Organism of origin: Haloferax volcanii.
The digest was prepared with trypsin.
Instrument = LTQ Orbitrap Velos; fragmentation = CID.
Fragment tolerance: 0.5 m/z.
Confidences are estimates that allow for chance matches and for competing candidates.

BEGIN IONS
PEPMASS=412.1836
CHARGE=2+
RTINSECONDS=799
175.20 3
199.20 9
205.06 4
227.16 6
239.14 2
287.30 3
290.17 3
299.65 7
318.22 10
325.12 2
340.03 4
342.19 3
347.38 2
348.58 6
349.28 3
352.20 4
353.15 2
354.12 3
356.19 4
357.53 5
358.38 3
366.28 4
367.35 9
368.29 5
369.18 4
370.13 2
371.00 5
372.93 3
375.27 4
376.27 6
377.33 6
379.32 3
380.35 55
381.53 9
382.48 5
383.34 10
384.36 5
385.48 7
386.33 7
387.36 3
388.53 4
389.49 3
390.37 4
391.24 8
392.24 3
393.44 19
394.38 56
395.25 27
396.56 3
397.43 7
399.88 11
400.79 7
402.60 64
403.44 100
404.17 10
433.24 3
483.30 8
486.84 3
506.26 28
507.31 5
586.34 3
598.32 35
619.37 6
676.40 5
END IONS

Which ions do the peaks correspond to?
175.20: y1 +R | 391.24: y3 +SE | 506.26: y4 +D | 619.37: y5 +L | 676.40: y6 +G | 205.06: b2 +M[Oxidation]G | 318.22: b3 +L | 433.24: b4 +D | 290.17: a3 | 403.44: precursor-H2O 2+ | 404.17: precursor-NH3 2+ | 392.24: y3 iso1 | 507.31: y4 iso1

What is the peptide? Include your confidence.
M[Oxidation]GLDSER
Estimated probability: 0.99

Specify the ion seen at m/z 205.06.
The ion b2 accounts for m/z 205.06: the first 2 residues (MG), charge 1+.